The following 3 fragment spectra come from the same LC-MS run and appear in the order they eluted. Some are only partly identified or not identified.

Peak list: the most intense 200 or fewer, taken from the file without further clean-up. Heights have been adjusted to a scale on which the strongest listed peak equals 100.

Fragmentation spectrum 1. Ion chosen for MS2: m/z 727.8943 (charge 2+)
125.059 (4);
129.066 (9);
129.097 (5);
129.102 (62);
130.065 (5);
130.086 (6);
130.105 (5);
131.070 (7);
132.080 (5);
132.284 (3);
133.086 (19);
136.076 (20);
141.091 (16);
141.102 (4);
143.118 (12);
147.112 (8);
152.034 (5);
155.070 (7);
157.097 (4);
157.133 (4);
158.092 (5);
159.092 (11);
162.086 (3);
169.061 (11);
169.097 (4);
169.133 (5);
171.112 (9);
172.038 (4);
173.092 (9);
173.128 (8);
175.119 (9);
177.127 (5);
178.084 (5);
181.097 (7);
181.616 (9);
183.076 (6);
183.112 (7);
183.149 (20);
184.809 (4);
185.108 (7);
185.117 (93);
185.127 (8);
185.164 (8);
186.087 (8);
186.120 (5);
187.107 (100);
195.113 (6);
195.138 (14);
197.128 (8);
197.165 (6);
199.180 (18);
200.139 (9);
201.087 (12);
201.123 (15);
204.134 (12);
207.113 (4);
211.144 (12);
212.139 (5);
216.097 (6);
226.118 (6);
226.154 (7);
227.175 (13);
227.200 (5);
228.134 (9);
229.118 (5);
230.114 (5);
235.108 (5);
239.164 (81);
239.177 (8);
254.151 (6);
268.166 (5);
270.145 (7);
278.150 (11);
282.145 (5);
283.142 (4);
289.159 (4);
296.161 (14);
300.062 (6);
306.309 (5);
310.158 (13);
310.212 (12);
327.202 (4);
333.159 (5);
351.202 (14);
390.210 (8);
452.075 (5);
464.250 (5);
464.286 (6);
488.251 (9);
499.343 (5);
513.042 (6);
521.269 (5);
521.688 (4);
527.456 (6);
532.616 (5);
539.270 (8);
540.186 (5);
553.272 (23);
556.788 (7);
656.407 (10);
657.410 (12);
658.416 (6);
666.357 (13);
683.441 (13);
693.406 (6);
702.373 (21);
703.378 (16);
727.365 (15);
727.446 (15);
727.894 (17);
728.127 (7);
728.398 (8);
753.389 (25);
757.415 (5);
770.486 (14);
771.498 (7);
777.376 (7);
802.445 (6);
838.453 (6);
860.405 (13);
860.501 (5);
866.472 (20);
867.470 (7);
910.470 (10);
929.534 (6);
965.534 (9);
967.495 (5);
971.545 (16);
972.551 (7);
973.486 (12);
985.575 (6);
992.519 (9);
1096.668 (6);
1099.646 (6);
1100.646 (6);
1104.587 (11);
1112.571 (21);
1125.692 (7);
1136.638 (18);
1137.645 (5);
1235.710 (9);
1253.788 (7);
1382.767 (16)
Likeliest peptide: (pyro)-QAVMHNLTIIFGK
Conf.: leaning
Fragment assignments:
ion	m/z
y(1)-H2O	129.102
y(1)-NH3	130.086
y(1)-H2O M+1	130.105
y(1)	147.112
b(2)	183.076
y(2)-NH3	187.107
y(2)	204.134
a(3)	254.151
b(3)	282.145
y(3)	351.202
y(4)	464.286
precursor 2+	727.894
precursor 2+ M+1	728.398
b(7)	777.376
b(8)-H2O	860.405
b(9)-H2O	973.486
b(10)	1104.587

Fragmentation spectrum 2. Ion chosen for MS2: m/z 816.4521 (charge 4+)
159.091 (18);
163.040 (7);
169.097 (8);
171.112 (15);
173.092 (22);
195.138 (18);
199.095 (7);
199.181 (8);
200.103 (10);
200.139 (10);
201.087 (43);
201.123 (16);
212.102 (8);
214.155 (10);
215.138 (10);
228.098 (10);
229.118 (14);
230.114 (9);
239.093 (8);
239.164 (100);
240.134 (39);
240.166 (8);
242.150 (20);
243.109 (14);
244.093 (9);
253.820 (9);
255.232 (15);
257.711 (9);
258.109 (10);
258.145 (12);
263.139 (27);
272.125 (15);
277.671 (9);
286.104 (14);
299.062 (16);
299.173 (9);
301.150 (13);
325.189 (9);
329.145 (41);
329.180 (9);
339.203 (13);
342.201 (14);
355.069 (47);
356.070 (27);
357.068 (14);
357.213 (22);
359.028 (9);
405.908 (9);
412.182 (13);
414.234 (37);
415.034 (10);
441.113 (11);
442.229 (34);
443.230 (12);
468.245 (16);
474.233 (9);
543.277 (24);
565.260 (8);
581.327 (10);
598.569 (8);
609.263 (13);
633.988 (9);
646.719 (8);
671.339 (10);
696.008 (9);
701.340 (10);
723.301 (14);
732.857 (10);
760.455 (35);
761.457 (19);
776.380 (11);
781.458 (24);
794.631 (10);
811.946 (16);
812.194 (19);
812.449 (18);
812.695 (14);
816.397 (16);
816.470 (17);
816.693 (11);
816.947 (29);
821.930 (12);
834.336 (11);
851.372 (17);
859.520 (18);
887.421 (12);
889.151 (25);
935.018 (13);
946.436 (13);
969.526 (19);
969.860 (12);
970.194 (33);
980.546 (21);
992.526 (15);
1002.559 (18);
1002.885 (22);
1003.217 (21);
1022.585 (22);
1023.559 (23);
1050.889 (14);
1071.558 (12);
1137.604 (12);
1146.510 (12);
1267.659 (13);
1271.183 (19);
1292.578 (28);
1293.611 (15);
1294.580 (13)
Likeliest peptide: EKVELILEQMRLC(cam)LLKEDYVSTQIIAK
Conf.: fairly confident
Monoisotopic mass: 3261.7717 Da; Protein: GH11341p (Rpn5, Q9V3Z4); Residues: 181-207
Fragment assignments:
ion	m/z
y(2)-H2O	200.139
y(2)-NH3	201.123
b(2)-H2O	240.134
b(2)	258.145
b(3)-H2O	339.203
VEL internal	342.201
b(3)	357.213
b(4)-H2O	468.245
b(5)-H2O	581.327
y(7)	760.455
y(7) M+1	761.457
precursor-H2O 4+	811.946
precursor-NH3 4+	812.194
precursor-NH3 4+ M+1	812.449
precursor-NH3 4+ M+2	812.695
b(13) 2+	821.930
y(8)	859.520
b(15) 2+	935.018
y(24) 3+	969.526
y(24) 3+ M+1	969.860
y(24) 3+ M+2	970.194
y(25) 3+	1002.559
y(25) 3+ M+1	1002.885
y(25) 3+ M+2	1003.217
y(9)	1022.585
y(10)	1137.604
y(21)-NH3 2+	1267.659

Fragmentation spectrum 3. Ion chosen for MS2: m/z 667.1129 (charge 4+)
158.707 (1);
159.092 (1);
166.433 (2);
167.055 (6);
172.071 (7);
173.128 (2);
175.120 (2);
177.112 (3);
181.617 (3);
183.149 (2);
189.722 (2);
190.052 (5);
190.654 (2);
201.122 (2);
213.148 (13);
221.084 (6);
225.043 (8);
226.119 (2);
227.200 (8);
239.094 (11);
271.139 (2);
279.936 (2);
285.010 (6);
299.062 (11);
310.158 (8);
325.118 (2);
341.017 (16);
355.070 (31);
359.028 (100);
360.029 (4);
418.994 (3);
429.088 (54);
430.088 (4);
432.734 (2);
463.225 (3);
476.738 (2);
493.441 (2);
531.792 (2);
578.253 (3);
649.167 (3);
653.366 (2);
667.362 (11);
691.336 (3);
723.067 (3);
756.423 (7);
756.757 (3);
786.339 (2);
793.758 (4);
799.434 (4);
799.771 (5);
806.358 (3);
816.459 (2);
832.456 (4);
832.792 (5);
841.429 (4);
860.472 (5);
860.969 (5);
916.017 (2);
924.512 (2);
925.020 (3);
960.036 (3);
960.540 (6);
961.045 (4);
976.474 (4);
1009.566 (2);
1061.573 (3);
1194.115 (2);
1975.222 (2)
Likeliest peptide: GNVETFVAKTAEIFERIKNLETR
Conf.: fairly confident
Monoisotopic mass: 2664.4235 Da; Protein: Sorting nexin 6, isoform B (Snx6, M9NDI3); Residues: 304-326
Fragment assignments:
ion	m/z
b(2)	172.071
y(1)	175.120
b(3)	271.139
y(10) 2+	653.366
y(14) 2+	860.472
y(14) 2+ M+1	860.969
y(15) 2+	924.512
y(15) 2+ M+1	925.020
y(16) 2+	960.036
y(17) 2+	1009.566

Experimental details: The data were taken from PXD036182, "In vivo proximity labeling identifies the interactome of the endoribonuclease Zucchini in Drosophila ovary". Species sampled: Drosophila melanogaster. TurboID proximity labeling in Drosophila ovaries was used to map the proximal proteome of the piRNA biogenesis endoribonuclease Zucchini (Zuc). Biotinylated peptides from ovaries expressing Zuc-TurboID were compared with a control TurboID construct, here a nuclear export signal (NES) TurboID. Conditions of this sample: material: ovary; extract: streptavidin-enriched biotinylated peptides. Peptides were generated by digestion with trypsin. The instrument in this experiment was Orbitrap Eclipse; ions were fragmented by HCD.